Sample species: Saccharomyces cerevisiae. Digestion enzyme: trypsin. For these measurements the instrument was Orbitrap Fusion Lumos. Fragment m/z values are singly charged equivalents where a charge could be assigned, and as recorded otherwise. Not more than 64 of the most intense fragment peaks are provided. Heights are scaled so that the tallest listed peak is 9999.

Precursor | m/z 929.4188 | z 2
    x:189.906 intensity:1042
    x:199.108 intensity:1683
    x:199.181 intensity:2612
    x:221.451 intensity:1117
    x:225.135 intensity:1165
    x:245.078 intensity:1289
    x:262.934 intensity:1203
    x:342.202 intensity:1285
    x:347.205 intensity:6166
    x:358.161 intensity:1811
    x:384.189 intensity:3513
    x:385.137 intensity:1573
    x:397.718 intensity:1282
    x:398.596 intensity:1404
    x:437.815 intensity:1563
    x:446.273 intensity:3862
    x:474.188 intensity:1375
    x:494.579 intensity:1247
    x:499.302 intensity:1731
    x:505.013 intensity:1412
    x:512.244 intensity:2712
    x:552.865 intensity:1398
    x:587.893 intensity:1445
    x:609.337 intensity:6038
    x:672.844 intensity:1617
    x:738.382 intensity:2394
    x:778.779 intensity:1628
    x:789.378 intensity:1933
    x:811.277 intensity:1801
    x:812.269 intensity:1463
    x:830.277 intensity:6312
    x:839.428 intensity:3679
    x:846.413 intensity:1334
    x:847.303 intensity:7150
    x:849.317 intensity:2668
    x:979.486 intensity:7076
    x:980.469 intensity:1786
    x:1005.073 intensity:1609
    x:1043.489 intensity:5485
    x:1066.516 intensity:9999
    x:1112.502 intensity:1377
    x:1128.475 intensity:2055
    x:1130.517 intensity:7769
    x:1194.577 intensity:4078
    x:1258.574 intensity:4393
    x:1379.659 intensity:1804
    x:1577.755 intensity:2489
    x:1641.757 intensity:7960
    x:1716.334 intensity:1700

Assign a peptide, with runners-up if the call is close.
SEPTGQQSGM(ox)TEYVATR
Chance of being right: 99%

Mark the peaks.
{"y10-CH4SO": 1066.52, "y15": 1641.76, "y10": 1130.52, "y9-CH4SO": 979.49, "y3": 347.21, "y5": 609.34, "y9": 1043.49, "y11": 1258.57, "y11-CH4SO": 1194.58, "y4": 446.27, "y7": 839.43, "int. PTGQ": 384.19, "int. PTGQQ": 512.24, "y15-CH4SO": 1577.76, "y6": 738.38, "y13-CH4SO": 1379.66, "y10-H2O": 1112.50}

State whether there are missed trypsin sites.
Zero.